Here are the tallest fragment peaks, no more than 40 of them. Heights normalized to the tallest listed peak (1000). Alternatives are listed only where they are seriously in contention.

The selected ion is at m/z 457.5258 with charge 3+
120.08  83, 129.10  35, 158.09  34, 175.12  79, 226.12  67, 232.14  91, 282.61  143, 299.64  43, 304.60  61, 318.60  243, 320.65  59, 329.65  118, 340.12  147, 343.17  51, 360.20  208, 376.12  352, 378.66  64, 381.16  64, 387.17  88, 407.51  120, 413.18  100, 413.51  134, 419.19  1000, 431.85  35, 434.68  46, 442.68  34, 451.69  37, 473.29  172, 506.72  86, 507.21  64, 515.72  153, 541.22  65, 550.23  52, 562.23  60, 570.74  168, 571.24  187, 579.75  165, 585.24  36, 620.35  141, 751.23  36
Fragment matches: y1 +R 175.12 | y2 +G 232.14 | y3 +Q 360.20 | y4 +L 473.29 | y5 +F 620.35 | y7^2 +E(ca)D 451.69 | y8^2 +Q 515.72 | y9^2 +Q 579.75 | y10^3 +P 419.19 | b6 751.23 | y1-17 158.09 | y3-17 343.17 | y7-18^2 442.68 | y8-18^2 506.72 | y8-17^2 507.21 | y9-18^2 570.74 | y9-17^2 571.24 | Imm-F 120.08
Best match: DPQQEDFLQGR, carrying a calcium ion in place of two protons (+37.947 Da) at an undetermined site
Assignment confidence: probable, 90%
Precursor neutral mass: 1369.556 Da

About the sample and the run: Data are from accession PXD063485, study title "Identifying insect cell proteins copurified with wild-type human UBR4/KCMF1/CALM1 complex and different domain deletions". The origin of the sample is Trichoplusia ni. Protein digestion was performed with trypsin. Instrument: Orbitrap Exploris 480, HCD.